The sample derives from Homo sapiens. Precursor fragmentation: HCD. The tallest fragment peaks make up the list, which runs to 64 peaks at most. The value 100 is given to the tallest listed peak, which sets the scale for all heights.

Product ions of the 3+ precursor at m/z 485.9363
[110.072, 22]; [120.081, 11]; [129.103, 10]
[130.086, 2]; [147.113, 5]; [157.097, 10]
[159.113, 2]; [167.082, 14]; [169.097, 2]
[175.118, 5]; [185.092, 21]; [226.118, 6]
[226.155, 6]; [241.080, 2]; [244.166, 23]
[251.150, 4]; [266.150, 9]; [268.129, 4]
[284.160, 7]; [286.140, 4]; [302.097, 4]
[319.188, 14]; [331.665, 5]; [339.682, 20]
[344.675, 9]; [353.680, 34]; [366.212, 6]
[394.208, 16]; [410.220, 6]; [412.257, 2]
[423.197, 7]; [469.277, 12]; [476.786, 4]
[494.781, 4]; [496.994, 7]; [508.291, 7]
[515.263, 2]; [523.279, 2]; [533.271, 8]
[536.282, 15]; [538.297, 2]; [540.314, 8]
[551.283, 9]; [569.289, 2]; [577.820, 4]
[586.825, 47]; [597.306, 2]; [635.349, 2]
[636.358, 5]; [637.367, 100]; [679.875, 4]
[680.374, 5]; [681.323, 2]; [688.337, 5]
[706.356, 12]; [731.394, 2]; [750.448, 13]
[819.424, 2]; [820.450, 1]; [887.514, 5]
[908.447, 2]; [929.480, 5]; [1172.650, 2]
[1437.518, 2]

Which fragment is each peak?
147.113 (y1 +K), 244.166 (y2 +P), 412.257 (y4 +PA), 469.277 (y5 +G), 540.314 (y6 +A), 637.367 (y7 +P), 319.188 (y7++), 750.448 (y8 +L), 887.514 (y9 +H), 494.781 (y10++ +T), 538.297 (y11++ +S), 1172.650 (y12 +P), 586.825 (y12++), 636.358 (y13++ +V), 679.875 (y14++ +S), 185.092 (b2 +PS), 284.160 (b3 +V), 569.289 (b6 +PST), 706.356 (b7 +H), 353.680 (b7++), 410.220 (b8++ +L), 129.103 (y1-H2O), 130.086 (y1-NH3), 226.155 (y2-H2O), 523.279 (y6-NH3), 577.820 (y12-H2O++), 167.082 (b2-H2O), 266.150 (b3-H2O), 551.283 (b6-H2O), 688.337 (b7-H2O), 344.675 (b7-H2O++), 157.097 (a2), 169.097 (int PA), 226.118 (int PAG), 251.150 (int HL), 268.129 (int PST-H2O), 286.140 (int PST), 394.208 (int PAGPA), 423.197 (int PSTH), 536.282 (int PSTHL), 110.072 (H immonium), 680.374 (y14++ isotope)

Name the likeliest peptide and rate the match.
{"PSVPSTHLPAGPAPK": 0.99}